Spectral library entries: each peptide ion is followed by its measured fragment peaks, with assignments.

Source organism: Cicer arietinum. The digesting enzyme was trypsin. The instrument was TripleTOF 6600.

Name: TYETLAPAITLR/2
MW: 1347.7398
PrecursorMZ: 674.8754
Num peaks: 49
129.1086 7
133.0659 7
133.1032 7
136.0763 10 imm Y
166.0605 7
169.0978 7 int AP
175.1193 10 y1
185.0921 7
187.1423 13
213.0816 7
235.1136 7
237.1239 84 a2
240.1343 7 int APA
265.1207 27 b2
282.1776 7
293.1071 7
299.1784 7
331.1600 7
376.1470 13 b3-H2O
394.1582 24 b3
454.2573 10
477.1902 13 b4-H2O
495.2116 10 b4
544.2385 3
544.2910 3
545.2766 7
572.2575 7
573.3693 13 y5
616.2911 7
653.3915 7 y6-NH3
661.3088 10 b6-H2O
670.4214 100 y6
679.3287 13 b6
679.3771 3
741.4605 86 y7
770.3173 3
770.3875 3
854.5431 43 y8
911.5551 7
955.5958 60 y9
1066.6162 8 y10-H2O
1084.6261 43 y10
1146.5505 3
1226.4567 3
1227.5735 3
1243.6483 3
1245.6056 3
1277.6423 3
1575.5850 3
Match probability: 99%

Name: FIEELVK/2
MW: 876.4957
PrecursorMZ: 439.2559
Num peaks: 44
120.0813 46 imm F
129.1023 6 y1-H2O
130.0862 6 y1-NH3
147.1130 11 y1
159.0916 12
169.0993 5
170.0980 3
187.1070 12
215.1043 14
233.1660 65 a2
243.1347 4 int IE
246.1846 9 y2
259.0946 8 int EE
261.1608 17 b2
262.1405 7
272.1826 3
302.1119 4
323.6687 3
354.1683 6 int IEE-H2O
359.2647 4 y3
363.1897 17
372.1793 13 int IEE
401.1861 4
415.2032 2
430.2333 4
471.2513 3
476.2744 14
488.3069 11 y4
516.2405 3
517.2419 3
519.2399 6 b4
599.3400 12 y5-H2O
617.3511 100 y5
632.3293 2 b5
645.3519 3
662.3502 21
663.3528 61
694.3696 1
728.1463 1
730.4341 31 y6
760.3594 6
777.3733 13
778.3788 59
870.4039 1
Match probability: 99%

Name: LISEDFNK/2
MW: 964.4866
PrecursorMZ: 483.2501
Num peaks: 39
120.0811 10 imm F
129.0994 4
136.0766 6
189.0874 4
199.1810 40 a2
213.1631 4
215.1403 4
219.1474 6
227.1753 8 b2
247.1467 4
251.1082 4
261.1020 2
261.1540 8 y2
332.1146 9
358.2208 4
408.2235 4 y3
451.1874 4
464.2113 4
479.1791 4 int SEDF
479.2222 2
516.2150 4
523.2521 12 y4
537.3233 4
560.2866 2
606.2634 4
640.2777 4
652.2997 4 y5
689.2632 2
689.3036 2
689.3665 2
719.3566 10
722.2977 6 y6-NH3
739.3244 100 y6
852.4003 14 y7
853.4514 2
1033.5509 2
1085.5696 2
1097.5275 2
1186.5123 2
Match probability: 99%

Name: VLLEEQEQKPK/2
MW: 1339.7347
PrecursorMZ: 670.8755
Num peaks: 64
129.1022 18 y1-H2O
147.1127 6 y1
185.1650 87 a2
199.1810 10 int LL-CO
213.1605 88 b2
215.1396 14 int LE-CO
226.1554 11 y2-H2O
227.1756 9 int LL
239.1509 11
240.0985 9 int EQ-H2O
240.1358 13
241.0824 8 int EE-H2O
243.1343 22 int LE
244.1667 51 y2
257.1608 7 int QK
258.1087 14 int EQ
259.0933 5 int EE
281.2226 5
326.2446 15 b3
356.2181 6 int LLE
369.1415 18 int EEQ-H2O
372.1763 8 int LEE
372.2608 21 y3
386.1683 9 int QEQ
386.2047 5 int EQK
387.1513 7 int EEQ
443.7342 5 y7(2+)
455.2881 7 b4
483.2937 6 y4-NH3
496.2522 4
497.2007 5
498.1828 8
500.2348 6 int LEEQ
500.3191 15 y4
515.2068 5 int EQEQ
516.1937 5 int EEQE
564.7978 52 y9(2+)
584.3292 5 b5
611.3510 6 y5-H2O
612.3388 5 y5-NH3
621.3397 30 y10(2+)
629.2769 8
629.3613 20 y5
644.2495 7
712.3848 5 b6
739.4095 5 y6-H2O
740.3921 14 y6-NH3
757.3323 8
757.4191 28 y6
772.3481 5
841.4288 8 b7
868.4495 14 y7-H2O
869.4420 6 y7-NH3
885.4322 9
886.4620 61 y7
969.4866 6 b8
997.4939 7 y8-H2O
997.4979 23
1015.5060 94 y8
1097.5814 5 b9
1110.5782 17 y9-H2O
1111.5677 5 y9-NH3
1128.5891 100 y9
1241.6753 9 y10
Match probability: 99%

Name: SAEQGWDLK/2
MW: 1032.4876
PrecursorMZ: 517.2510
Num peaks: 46
130.0848 43 y1-NH3
131.0817 90 a2
136.0760 50
147.0755 14
147.1111 36 y1
159.0742 55 b2
159.0999 9
173.0800 14
187.0687 14
212.1032 14
232.1373 21
235.1184 14
240.0956 29
248.1789 14
260.1949 29 y2
296.1573 14
297.1177 29
358.1304 7
358.1777 7
358.2141 29
375.2153 21 y3
425.1277 14
469.1864 21
471.1823 7
471.2310 7
561.2996 36 y4
618.3208 100 y5
619.2877 7
619.3466 7
655.2965 14
690.3199 14
715.3840 14
728.3537 21 y6-H2O
729.3446 21 y6-NH3
746.3842 50 y6
819.3875 14
857.4036 21 y7-H2O
875.3775 8
875.4418 57 y7
1039.4905 14
1104.4620 6
1117.3871 6
1157.6165 6
1212.6167 6
1262.3778 6
1326.6747 6
Match probability: 99%

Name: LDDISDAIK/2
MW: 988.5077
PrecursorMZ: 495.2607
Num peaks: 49
113.0765 6
130.0898 6
147.1121 9 y1
157.1021 6
159.0913 21
161.0907 6
171.1003 6
183.1140 9
201.1233 29 a2
229.1177 9 b2
233.1369 9
277.1364 9
331.2333 12 y3
344.1487 24 b3
363.1771 15
371.1264 9
373.1538 15
431.1874 9
446.2589 9 y4
502.2118 9
517.2726 32
518.2710 35
533.2942 49 y5
616.3378 12
617.2507 9
646.3784 27 y6
689.4085 6
702.3411 9
712.3211 9 b7-H2O
716.3638 6
729.4171 18
761.4056 66 y7
762.3242 3
762.3944 12
803.4401 6
817.4704 6
858.4229 6 y8-H2O
876.4305 100 y8
877.4467 9
888.5140 6
964.5078 2
991.6261 2
1015.4830 2
1055.4608 2
1074.4635 2
1096.5034 2
1148.5114 2
1157.4629 2
1446.2335 3
Match probability: 99%